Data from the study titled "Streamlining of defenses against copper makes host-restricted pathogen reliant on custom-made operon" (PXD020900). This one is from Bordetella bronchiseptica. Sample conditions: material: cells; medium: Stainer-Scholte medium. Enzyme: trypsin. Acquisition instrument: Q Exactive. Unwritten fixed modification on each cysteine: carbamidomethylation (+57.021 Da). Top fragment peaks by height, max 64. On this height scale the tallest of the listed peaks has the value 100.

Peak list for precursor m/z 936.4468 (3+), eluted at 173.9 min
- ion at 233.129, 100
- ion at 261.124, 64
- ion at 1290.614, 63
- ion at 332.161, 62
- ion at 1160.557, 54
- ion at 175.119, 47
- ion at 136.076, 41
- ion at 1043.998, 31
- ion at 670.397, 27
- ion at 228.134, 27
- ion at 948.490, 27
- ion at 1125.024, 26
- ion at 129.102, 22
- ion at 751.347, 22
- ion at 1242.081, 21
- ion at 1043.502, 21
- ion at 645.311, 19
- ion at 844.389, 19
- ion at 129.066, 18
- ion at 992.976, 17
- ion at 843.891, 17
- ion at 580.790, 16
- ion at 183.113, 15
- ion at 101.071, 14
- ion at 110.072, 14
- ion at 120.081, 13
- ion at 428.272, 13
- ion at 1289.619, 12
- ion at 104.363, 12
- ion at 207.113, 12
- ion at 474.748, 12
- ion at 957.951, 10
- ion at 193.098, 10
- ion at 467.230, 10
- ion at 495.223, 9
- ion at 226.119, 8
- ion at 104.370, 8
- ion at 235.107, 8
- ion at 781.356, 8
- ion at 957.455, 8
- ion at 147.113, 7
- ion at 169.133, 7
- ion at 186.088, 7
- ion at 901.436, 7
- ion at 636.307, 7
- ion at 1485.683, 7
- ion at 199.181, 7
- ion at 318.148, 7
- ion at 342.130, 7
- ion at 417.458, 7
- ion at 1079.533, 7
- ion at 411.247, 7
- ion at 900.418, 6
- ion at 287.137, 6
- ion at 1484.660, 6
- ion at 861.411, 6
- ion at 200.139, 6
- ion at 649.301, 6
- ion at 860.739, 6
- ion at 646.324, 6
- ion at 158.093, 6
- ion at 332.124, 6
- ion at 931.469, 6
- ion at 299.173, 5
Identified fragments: 101.071 (a_2), 129.066 (b_2), 136.076 (immonium Y), 158.093 (y_1-NH3), 175.119 (y_1), 186.088 (internal-AN), 200.139 (a_3), 207.113 (internal-YA-CO), 226.119 (internal-QP), 228.134 (b_3), 233.129 (internal-PY-CO), 235.107 (internal-YA), 261.124 (internal-PY), 287.137 (internal-TAN), 299.173 (internal-ANL), 332.161 (internal-PYA), 342.130 (internal-PDE), 411.247 (y_3-NH3), 428.272 (y_3), 474.748 (y_7 2+), 495.223 (internal-PYAY), 580.790 (y_9 2+), 636.307 (y_10-H2O 2+), 645.311 (y_10 2+), 670.397 (y_5), 751.347 (y_12 2+), 843.891 (y_14 2+), 844.389 (y_14 2+ M+1), 860.739 (y_22 3+), 900.418 (y_15 2+), 931.469 (y_7-NH3), 948.490 (y_7), 957.455 (y_16 2+), 957.951 (y_16 2+ M+1), 992.976 (y_17 2+), 1043.502 (y_18 2+), 1043.998 (y_18 2+ M+1), 1125.024 (y_19 2+), 1160.557 (y_9), 1242.081 (y_21 2+), 1289.619 (y_10), 1290.614 (y_22 2+), 1484.660 (y_12-NH3)
Call: GAVPYAYTANLGQPDEPDYDEIPRR
How sure: secure
PTMs: none
Formula: C124H183N33O42
Calculated mass: 2806.3198 Da
Mass error: -0.5 ppm
Matched intensity: 83%
From protein: Argininosuccinate synthase (argG, Q7WKW7)
Position in protein: 35-59
Residues the ladder does not order: G1-A2, Y5-A6, G12-Q13, P14-D15, P17-D18, Y19-D20, E21-I22, P23-R24